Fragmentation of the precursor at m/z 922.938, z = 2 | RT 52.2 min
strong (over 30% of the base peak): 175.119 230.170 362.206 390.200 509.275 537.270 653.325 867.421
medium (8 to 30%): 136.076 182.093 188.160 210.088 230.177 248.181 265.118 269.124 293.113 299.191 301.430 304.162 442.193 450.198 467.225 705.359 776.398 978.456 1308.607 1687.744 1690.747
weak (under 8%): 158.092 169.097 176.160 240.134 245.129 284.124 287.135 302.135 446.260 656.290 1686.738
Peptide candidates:
* (+229.16)-C(+57.02)FPAASDVN(+0.98)SVYER (0.99)
Mods: a TMT 6/10/11-plex tag on the N-terminus, carbamidomethylation on C1 and deamidation on N9
Calculated monoisotopic mass: 1843.8614 Da
Bond coverage: 9 of 13
Source protein: SH3 and multiple ankyrin repeat domains protein 2 (Shank2, Q80Z38)
Protein's organism: Mus musculus
Precursor neutral mass: 1843.861 Da
Order not shown by the fragments: P3-A4, S6-D7, V8-N9, S10-V11
Marked peaks:
136.076,imm Y
158.092,y1-NH3
169.097,PA internal
175.119,y1
230.170,intact tag
240.134,PAA internal
245.129,FP internal
265.118,YE-CO internal
284.124,SDV-H2O internal
287.135,y2-NH3
293.113,YE internal
302.135,SDV internal
304.162,y2
362.206,a1
390.200,b1
442.193,PAASD internal
450.198,y3-NH3
467.225,y3
509.275,a2
537.270,b2
653.325,y5
705.359,b4
776.398,b5
867.421,y7
978.456,b7
1308.607,y12

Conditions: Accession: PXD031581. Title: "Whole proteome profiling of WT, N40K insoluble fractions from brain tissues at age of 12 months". The sample comes from Mus musculus. Conditions of this sample: run type: fraction series; material: hippocampus; time: 12 months of age; extract: RIPA-insoluble fraction (8 M urea, 2% SDS); tmt mix: wild type and N40K transgenic; fraction: 34. For digestion, trypsin was used. The instrument was Q Exactive HF, and the fragmentation method was HCD.